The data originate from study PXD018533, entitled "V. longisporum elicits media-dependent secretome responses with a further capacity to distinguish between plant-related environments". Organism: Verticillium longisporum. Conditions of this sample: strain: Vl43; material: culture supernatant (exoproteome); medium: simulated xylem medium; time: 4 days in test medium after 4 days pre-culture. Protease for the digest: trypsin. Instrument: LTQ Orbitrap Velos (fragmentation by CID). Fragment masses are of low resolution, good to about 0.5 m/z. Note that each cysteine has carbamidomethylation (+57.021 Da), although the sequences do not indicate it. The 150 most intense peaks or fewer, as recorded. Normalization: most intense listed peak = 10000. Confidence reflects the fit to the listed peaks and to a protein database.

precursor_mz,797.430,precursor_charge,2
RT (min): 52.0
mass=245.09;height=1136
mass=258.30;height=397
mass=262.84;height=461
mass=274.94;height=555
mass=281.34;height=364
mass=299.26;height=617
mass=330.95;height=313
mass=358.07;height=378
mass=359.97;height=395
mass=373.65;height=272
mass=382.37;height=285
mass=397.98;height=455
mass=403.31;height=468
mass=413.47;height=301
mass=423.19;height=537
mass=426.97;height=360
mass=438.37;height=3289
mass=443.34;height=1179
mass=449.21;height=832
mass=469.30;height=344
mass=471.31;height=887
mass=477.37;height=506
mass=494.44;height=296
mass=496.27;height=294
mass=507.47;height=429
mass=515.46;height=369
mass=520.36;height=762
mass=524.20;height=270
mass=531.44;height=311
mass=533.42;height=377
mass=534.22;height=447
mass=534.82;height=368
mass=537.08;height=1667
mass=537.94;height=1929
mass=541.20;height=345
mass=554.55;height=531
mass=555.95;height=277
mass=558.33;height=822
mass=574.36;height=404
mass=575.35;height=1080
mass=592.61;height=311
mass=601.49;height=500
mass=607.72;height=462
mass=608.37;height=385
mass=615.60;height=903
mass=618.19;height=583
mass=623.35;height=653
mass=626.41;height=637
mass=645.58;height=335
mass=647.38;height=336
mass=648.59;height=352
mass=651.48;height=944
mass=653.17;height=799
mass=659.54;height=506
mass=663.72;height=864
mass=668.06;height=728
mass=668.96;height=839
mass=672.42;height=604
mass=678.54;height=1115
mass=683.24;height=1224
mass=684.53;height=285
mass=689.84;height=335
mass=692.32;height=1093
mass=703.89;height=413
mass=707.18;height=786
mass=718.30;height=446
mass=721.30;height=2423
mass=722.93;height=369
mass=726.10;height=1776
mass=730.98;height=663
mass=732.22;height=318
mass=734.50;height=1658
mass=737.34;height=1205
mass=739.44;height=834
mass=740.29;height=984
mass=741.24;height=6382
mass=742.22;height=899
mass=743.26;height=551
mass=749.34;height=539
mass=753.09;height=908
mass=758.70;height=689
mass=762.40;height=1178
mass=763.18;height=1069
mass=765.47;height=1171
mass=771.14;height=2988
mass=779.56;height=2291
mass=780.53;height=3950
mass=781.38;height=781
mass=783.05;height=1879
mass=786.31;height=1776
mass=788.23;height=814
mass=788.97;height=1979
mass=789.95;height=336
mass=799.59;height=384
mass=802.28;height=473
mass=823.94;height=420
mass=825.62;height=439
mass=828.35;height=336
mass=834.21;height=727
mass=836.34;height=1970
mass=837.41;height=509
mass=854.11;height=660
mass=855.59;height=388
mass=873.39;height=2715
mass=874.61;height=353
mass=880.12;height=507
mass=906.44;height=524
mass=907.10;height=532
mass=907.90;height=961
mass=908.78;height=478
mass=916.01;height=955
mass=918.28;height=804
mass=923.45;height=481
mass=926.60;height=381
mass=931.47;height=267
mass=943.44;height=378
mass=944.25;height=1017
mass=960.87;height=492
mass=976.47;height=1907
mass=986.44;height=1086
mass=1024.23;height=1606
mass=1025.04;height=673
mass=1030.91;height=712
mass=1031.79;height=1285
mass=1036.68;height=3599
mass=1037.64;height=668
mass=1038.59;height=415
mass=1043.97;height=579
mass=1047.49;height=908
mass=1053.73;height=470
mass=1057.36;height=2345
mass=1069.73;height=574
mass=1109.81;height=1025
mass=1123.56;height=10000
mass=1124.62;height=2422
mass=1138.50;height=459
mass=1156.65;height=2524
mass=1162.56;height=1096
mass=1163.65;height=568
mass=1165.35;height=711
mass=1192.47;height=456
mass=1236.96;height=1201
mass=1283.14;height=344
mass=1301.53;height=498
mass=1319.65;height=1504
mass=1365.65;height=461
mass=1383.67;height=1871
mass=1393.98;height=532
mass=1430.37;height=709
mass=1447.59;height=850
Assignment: IPFISEADLAVYQK
Conf.: very strong
Formula: C75H116N16O22; Matched intensity: 37%; Backbone bonds with an ion: 12 of 13; Order taken from the database: E6-A7
Ions assigned: 1123.56 (y10), 741.24 (y13^2), 1036.68 (y9), 438.37 (y3), 873.39 (b8), 1156.65 (b11), 721.30 (y6), 1124.62 (y10 iso1), 1057.36 (b10), 836.34 (y7), 1383.67 (y12), 537.08 (y4), 1319.65 (b12), 443.34 (a4), 692.32 (y12^2), 986.44 (b9), 740.29 (b7-H2O), 471.31 (b4), 1447.59 (b13), 558.33 (b5), 788.23 (prec-H2O^2), 1037.64 (y9 iso1), 837.41 (y7 iso1), 1365.65 (y12-H2O), 1138.50 (b11-H2O), 608.37 (y5), 358.07 (b3)